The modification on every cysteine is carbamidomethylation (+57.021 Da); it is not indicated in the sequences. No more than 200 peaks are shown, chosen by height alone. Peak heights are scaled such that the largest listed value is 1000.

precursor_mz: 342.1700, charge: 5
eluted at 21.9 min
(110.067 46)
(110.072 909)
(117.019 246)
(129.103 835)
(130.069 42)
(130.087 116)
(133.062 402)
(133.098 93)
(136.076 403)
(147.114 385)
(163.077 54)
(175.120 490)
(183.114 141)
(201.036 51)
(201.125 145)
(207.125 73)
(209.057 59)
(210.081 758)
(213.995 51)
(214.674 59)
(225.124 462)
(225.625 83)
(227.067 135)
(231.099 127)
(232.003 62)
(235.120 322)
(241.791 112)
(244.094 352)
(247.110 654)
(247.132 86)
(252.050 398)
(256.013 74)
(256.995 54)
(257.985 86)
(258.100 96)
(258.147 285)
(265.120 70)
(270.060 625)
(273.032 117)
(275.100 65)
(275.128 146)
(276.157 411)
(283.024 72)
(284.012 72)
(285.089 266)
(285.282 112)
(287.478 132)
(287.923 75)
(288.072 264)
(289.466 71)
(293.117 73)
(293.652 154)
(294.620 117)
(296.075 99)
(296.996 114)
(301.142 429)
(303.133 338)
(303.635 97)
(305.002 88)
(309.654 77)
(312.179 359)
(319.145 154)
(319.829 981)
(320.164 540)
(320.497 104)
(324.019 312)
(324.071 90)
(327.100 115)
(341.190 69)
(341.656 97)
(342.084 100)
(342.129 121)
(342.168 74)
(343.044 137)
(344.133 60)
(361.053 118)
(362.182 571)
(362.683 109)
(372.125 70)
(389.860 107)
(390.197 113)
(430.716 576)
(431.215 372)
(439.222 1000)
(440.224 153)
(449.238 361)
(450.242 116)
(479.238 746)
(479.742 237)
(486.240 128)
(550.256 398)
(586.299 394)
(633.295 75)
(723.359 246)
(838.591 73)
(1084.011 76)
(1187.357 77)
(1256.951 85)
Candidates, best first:
1) EYKTEVPHHHHHR (90%)
PTMs: none
Molecular formula: C75H107N27O20
Calculated monoisotopic mass: 1705.8186 Da
Error: -2.9 ppm
From protein: Sarcoplasmic reticulum histidine-rich calcium-binding protein (HRC, P23327)
Species: Homo sapiens
Observed mass: 1705.814 Da
Ions assigned: 175.120 [y1] | 312.179 [y2] | 449.238 [y3] | 225.124 [y3²⁺] | 586.299 [y4] | 293.652 [y4²⁺] | 723.359 [y5] | 362.182 [y5²⁺] | 241.791 [y5³⁺] | 430.716 [y6²⁺] | 287.478 [y6³⁺] | 479.238 [y7²⁺] | 319.829 [y7³⁺] | 293.117 [b2] | 275.100 [b2-H2O] | 633.295 [b5-H2O] | 265.120 [a2] | 110.072 [H immonium] | 136.076 [Y immonium] | 225.625 [y3²⁺ iso1] | 320.164 [y7³⁺ iso1] | 320.497 [y7³⁺ iso2] | 362.683 [y5²⁺ iso1] | 431.215 [y6²⁺ iso1] | 450.242 [y3 iso1] | 479.742 [y7²⁺ iso1]

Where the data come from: Organism: Homo sapiens. Note that fragmentation was by HCD.